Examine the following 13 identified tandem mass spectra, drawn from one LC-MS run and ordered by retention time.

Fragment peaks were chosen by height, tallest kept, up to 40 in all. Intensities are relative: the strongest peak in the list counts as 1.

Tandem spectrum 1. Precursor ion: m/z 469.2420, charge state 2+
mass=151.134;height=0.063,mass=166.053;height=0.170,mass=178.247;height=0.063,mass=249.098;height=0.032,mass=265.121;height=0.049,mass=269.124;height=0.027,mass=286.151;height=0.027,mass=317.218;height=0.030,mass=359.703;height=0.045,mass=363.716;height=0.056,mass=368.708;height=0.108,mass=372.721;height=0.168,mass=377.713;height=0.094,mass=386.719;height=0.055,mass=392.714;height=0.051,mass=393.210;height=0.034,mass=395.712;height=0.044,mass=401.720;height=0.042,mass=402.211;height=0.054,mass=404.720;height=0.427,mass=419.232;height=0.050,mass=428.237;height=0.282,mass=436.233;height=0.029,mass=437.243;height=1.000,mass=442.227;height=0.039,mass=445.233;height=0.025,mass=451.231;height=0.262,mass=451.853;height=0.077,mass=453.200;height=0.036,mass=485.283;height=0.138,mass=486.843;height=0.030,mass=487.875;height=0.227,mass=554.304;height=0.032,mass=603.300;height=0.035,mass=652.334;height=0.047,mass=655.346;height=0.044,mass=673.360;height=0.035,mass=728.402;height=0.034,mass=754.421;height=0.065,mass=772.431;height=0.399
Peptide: ERAKSTVM(+15.99)
Chance of being right: 99%
Modifications: oxidation on M8; Error: -0.4 ppm; Species: Homo sapiens
Annotated peaks:
ion	m/z
y1	166.05
y2	265.12
b2-NH3	269.12
b2	286.15
y7-CH4SO++	372.72
b7-H2O++	377.71
b7++	386.72
y7-H2O++	395.71
y7++	404.72
parent-CH4SO++	437.24
y4	453.20
b4	485.28
b5-H2O	554.30
y6	652.33
b6-H2O	655.35
b6	673.36
b7-H2O	754.42
b7	772.43

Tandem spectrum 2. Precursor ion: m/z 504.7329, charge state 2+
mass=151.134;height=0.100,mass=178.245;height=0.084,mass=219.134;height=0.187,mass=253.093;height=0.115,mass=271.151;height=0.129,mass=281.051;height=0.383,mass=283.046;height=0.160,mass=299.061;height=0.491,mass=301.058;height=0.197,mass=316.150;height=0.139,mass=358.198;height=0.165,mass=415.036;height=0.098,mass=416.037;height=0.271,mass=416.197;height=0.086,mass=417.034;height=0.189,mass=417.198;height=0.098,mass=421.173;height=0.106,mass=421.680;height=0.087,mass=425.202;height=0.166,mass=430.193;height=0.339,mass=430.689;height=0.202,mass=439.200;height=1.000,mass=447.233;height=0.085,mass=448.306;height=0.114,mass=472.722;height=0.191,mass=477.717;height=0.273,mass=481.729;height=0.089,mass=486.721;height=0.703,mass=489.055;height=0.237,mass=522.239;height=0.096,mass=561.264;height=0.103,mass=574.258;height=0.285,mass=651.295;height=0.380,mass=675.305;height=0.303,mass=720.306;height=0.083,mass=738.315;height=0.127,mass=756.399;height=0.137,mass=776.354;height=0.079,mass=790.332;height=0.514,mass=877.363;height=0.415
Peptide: NRSESTDSL
Chance of being right: 99%
Modifications: none; Error: -0.7 ppm; Species: Homo sapiens
Annotated peaks:
ion	m/z
y2	219.13
b2	271.15
y3-H2O	316.15
y4-H2O	417.20
y8-NH3++	439.20
y5	522.24
b5	574.26
b6	675.31
y7-H2O	720.31
y7	738.32
b7	790.33
b8	877.36

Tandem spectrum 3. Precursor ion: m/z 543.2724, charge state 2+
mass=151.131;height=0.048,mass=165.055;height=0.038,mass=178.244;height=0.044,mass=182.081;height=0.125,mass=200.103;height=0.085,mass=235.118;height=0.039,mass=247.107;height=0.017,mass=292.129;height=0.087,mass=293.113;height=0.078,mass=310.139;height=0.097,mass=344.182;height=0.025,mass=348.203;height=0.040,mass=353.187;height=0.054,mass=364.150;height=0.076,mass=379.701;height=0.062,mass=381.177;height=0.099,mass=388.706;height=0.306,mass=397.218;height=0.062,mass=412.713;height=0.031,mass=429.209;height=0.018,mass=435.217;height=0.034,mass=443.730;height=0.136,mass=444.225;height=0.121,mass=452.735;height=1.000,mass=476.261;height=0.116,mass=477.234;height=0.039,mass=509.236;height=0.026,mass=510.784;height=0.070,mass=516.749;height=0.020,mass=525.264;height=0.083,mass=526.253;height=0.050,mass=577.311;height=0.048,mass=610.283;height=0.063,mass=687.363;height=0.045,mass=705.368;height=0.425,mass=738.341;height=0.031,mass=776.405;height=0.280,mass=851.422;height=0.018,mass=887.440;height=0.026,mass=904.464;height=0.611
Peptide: HPIQTQAQY
Chance of being right: 99%
Modifications: none; Error: +0.1 ppm; Species: Homo sapiens
Annotated peaks:
ion	m/z
y1	182.08
int QA	200.10
b2	235.12
y2-H2O	292.13
y2-NH3	293.11
y2	310.14
b6-H2O++	344.18
b3	348.20
b6++	353.19
y3-NH3	364.15
b7-H2O++	379.70
y3	381.18
b7++	388.71
int QTQA	429.21
b8-H2O++	443.73
b8-NH3++	444.23
b8++	452.74
b4	476.26
y4	509.24
b5	577.31
y5	610.28
b6-H2O	687.36
b6	705.37
y6	738.34
b7	776.41
y7	851.42
b8-NH3	887.44
b8	904.46

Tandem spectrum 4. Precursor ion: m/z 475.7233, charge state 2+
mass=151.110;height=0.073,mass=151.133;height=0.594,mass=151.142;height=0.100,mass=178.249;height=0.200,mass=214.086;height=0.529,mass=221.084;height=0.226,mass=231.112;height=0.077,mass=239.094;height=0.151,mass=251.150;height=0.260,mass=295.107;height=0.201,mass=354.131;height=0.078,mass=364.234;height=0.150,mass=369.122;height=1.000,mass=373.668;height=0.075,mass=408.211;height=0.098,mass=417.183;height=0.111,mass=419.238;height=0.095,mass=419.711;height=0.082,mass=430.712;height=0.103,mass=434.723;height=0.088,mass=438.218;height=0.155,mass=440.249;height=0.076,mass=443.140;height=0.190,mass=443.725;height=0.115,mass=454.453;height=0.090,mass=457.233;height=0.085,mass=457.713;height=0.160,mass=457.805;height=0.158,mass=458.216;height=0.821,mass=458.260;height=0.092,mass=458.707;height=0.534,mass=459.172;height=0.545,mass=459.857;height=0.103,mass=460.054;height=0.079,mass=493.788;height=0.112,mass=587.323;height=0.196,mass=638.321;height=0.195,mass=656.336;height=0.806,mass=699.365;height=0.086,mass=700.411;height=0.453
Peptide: FM(+15.99)SQVHSV
Chance of being right: 90%
Modifications: oxidation on M2; Error: -0.7 ppm; Species: Homo sapiens
Annotated peaks:
ion	m/z
b2-CH4SO	231.11
b2	295.11
b6++	373.67
b7++	417.18
parent-CH4SO++	443.73
y6-H2O	638.32
y6	656.34

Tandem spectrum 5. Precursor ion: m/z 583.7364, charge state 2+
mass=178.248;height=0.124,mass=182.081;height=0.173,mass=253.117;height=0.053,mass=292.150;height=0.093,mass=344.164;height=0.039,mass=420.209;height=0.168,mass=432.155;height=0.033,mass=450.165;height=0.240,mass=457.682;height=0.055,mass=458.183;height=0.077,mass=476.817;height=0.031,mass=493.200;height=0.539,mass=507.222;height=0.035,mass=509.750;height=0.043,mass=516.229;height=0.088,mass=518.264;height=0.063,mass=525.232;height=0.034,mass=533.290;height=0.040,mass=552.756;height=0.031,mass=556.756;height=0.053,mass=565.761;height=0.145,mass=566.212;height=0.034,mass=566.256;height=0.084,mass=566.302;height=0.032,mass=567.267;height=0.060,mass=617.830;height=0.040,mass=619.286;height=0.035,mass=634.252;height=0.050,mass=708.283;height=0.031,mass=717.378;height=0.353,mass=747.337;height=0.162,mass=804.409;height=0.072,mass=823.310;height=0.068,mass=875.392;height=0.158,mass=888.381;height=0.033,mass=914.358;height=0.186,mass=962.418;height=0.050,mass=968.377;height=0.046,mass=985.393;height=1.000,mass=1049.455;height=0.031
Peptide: M(+15.99)PVDPDNEAY
Chance of being right: 90%
Modifications: oxidation on M1; Error: -1.3 ppm; Species: Homo sapiens
Annotated peaks:
ion	m/z
y1	182.08
y2	253.12
b3	344.16
y6	708.28
y7	823.31
b8	914.36
b9	985.39
Another precursor seems to contribute: SM(+15.99)QSPSLQSSV, 2+, precursor 583.77. Ions: y3 292.15, y4 420.21, b4 450.17, y5 533.29, b6 634.25, y7 717.38, b7 747.34, y8 804.41, b8 875.39, b9 962.42, b10 1049.46

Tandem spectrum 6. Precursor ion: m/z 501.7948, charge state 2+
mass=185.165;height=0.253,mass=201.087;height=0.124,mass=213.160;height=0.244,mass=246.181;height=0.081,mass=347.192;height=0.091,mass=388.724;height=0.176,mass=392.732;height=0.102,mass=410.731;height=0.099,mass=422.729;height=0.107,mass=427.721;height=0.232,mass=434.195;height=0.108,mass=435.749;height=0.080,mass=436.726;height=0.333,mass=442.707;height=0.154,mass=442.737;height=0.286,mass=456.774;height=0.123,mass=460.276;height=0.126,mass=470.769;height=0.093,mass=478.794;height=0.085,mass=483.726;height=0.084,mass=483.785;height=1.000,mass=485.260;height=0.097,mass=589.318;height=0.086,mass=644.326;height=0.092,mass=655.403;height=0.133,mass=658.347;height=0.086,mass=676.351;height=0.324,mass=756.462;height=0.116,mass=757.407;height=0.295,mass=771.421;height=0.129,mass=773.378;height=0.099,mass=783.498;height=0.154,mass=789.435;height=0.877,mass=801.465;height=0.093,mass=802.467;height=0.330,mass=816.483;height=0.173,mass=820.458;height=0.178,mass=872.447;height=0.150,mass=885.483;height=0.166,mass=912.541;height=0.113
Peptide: VTTDIQVKV
Chance of being right: 90%
Modifications: none; Error: -0.7 ppm; Species: Homo sapiens
Annotated peaks:
ion	m/z
y2	246.18
y7-H2O++	392.73
b6	658.35
b7	757.41
y7	802.47

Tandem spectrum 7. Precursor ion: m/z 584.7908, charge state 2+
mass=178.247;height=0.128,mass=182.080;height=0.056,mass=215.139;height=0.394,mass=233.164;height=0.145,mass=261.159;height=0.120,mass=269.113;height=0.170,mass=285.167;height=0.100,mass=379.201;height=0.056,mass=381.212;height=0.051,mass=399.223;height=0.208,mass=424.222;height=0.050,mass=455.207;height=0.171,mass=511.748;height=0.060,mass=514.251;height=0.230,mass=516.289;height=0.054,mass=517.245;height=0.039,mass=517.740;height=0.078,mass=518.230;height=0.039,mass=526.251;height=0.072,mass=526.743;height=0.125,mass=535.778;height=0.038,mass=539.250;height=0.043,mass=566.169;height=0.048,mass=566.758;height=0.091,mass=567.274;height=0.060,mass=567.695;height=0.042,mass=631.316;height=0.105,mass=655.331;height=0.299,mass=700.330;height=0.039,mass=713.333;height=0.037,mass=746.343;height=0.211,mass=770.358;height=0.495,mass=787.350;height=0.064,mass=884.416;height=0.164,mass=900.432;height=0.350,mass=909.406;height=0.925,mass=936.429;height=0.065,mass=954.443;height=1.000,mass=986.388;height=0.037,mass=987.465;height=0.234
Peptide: RQPSWDPSPV
Chance of being right: 99%
Modifications: none; Error: -0.2 ppm; Species: Homo sapiens
Annotated peaks:
ion	m/z
y2	215.14
b2	285.17
y4-H2O	381.21
y4	399.22
y5	514.25
b9-H2O++	517.25
b9-NH3++	517.74
b9++	526.25
b5	655.33
y6	700.33
b6	770.36
y8	884.42
b8-H2O	936.43
b8	954.44
Another precursor seems to contribute: FLYDDNQRV, 2+, precursor 585.28. Ions: b2 261.16, b3 424.22, y4 516.29, b4 539.25, y5 631.32, y6 746.34, y7 909.41

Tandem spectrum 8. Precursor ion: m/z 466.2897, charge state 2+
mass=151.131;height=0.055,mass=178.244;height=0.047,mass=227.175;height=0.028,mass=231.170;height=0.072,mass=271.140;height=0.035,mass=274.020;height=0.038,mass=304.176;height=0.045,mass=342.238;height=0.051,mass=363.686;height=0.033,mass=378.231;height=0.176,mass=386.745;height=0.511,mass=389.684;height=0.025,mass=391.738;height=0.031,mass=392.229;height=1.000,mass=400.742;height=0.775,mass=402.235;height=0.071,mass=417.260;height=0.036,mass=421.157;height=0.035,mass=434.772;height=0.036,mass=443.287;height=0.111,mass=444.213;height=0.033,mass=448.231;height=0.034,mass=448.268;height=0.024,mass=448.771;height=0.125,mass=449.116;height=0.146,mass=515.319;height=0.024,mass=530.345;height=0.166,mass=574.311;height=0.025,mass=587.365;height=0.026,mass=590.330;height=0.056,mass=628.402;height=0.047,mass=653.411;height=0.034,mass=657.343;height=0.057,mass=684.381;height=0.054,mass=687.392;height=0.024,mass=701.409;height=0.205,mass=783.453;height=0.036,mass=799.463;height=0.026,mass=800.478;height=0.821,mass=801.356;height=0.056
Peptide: FRLLGNVL
Chance of being right: 99%
Modifications: none; Error: -0.3 ppm
Annotated peaks:
ion	m/z
int LL	227.18
y2	231.17
int GNV	271.14
b2	304.18
b7-H2O++	391.74
b7-NH3++	392.23
b7++	400.74
y4	402.24
b3	417.26
y5	515.32
b4	530.35
b5	587.37
y6	628.40
b6-NH3	684.38
b6	701.41
b7-NH3	783.45
b7	800.48

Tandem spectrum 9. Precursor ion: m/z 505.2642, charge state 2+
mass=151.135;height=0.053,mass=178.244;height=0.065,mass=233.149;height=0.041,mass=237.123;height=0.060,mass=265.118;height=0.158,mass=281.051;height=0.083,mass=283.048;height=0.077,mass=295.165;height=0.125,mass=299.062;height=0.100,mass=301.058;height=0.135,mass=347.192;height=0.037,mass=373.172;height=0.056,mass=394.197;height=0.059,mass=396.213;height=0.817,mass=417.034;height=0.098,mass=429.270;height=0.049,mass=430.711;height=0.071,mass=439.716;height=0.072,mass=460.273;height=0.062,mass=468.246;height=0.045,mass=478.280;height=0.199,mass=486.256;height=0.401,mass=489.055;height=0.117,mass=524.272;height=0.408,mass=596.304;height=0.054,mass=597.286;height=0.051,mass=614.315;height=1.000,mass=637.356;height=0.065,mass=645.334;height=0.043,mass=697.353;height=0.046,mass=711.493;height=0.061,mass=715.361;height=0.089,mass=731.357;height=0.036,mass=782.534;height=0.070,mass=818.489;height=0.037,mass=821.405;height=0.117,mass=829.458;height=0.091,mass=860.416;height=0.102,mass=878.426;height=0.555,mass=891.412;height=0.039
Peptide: GLSDLQTYL
Chance of being right: 99%
Modifications: none; Error: +1.1 ppm; Species: Homo sapiens
Annotated peaks:
ion	m/z
int TY-CO	237.12
int TY	265.12
y2	295.17
b4	373.17
y3	396.21
b5-H2O	468.25
b5	486.26
y4	524.27
b6-H2O	596.30
b6-NH3	597.29
b6	614.32
y5	637.36
b7-H2O	697.35
b7	715.36
y7-H2O	821.41
b8-H2O	860.42
b8	878.43

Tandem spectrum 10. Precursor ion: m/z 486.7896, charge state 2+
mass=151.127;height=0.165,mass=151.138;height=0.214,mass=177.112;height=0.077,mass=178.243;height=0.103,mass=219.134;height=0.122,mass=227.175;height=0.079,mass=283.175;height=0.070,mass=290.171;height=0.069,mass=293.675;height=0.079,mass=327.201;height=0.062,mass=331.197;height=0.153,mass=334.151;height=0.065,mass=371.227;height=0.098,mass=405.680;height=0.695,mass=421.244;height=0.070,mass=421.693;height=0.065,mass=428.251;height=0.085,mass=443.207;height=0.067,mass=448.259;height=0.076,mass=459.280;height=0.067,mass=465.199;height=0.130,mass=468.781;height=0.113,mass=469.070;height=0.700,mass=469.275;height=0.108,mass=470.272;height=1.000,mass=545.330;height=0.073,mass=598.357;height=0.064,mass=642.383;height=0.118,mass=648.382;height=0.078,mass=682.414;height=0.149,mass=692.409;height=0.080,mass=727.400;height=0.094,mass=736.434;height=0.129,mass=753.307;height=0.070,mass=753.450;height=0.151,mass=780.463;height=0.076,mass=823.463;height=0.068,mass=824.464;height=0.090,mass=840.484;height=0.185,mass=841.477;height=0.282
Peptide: SLLNTLAQI
Chance of being right: 85%
Competing matches: something else (15%)
Modifications: none; Error: -0.5 ppm; Species: Homo sapiens
Annotated peaks:
ion	m/z
y3	331.20
b4	428.25
y5	545.33
b6	642.38
b8-H2O	823.46
b8	841.48

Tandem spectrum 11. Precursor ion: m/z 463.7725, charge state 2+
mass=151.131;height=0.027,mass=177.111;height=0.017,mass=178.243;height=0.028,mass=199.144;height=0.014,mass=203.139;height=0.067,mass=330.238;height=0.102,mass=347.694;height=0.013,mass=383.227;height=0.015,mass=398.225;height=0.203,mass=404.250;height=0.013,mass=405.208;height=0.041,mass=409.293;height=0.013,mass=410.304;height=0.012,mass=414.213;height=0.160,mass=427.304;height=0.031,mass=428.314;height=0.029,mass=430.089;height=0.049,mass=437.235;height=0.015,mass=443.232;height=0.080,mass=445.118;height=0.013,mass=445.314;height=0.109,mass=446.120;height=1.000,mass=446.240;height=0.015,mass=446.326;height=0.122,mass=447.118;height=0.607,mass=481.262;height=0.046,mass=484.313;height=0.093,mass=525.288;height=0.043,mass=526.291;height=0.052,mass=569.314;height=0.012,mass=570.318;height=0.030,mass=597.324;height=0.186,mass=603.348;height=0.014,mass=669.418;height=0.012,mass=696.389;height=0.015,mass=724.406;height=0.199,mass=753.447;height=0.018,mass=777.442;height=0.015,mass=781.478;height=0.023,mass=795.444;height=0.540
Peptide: MPTIPALAL
Chance of being right: 90%
Modifications: none; Error: -0.2 ppm; Species: Homo sapiens
Annotated peaks:
ion	m/z
y2	203.14
int TIPA	383.23
b4	443.23
y5	484.31
b7	724.41
b8	795.44

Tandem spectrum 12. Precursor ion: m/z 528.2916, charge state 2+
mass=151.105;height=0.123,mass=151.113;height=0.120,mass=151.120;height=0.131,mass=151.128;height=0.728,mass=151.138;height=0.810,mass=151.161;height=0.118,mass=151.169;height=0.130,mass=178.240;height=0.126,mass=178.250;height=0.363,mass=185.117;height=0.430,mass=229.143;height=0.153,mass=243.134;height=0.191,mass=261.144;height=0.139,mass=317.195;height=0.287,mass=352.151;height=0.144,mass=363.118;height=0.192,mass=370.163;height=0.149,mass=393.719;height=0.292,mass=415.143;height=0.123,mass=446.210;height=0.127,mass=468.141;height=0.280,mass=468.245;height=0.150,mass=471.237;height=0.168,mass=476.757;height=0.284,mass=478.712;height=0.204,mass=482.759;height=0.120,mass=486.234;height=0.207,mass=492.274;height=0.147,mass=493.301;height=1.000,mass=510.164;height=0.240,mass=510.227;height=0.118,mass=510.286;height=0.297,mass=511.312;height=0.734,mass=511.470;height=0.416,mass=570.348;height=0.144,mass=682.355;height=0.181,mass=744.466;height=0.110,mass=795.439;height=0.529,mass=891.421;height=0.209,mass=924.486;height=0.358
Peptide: ALWDPVIEL
Chance of being right: 99%
Modifications: none; Error: -1.2 ppm; Species: Homo sapiens
Annotated peaks:
ion	m/z
y2-H2O	243.13
y2	261.14
b4	486.23
y5	570.35
b6	682.36
b7	795.44
b8	924.49

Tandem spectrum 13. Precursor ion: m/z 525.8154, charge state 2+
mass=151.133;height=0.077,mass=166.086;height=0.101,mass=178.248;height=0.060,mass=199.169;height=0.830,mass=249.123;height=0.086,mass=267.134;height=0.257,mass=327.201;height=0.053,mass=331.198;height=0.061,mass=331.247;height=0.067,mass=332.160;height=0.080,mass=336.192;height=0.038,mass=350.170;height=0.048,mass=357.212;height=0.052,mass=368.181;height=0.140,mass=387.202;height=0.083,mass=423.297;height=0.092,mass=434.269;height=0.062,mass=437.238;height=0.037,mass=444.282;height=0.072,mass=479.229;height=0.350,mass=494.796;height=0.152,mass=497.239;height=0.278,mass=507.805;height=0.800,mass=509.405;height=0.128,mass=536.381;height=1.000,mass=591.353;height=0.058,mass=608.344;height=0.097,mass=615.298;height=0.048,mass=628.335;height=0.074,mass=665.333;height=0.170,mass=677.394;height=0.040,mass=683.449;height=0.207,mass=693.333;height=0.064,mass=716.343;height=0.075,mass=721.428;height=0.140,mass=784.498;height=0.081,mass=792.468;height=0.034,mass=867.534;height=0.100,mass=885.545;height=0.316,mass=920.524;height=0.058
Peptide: LPVIIFTTF
Chance of being right: 99%
Modifications: none; Error: +0.1 ppm; Species: Homo sapiens
Annotated peaks:
ion	m/z
y1	166.09
y2-H2O	249.12
y2	267.13
y3-H2O	350.17
y3	368.18
b4	423.30
y4-H2O	497.24
b5	536.38
y5	628.34
b6	683.45
b7	784.50
b8-H2O	867.53
b8	885.55

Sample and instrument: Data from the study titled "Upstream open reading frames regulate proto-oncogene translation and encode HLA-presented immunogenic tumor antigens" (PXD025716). Species sampled: Homo sapiens. Sample conditions: material: CD34-enriched hematopoietic progenitor cells from mobilized blood; clinical group: benign (no hematological malignancy); extract: HLA class I peptides (W6/32 immunoaffinity); method: nano-LC-MS/MS, Orbitrap Fusion Lumos, CID, positive. Sample preparation did not include digestion with a protease. Tandem mass spectra were obtained by CID.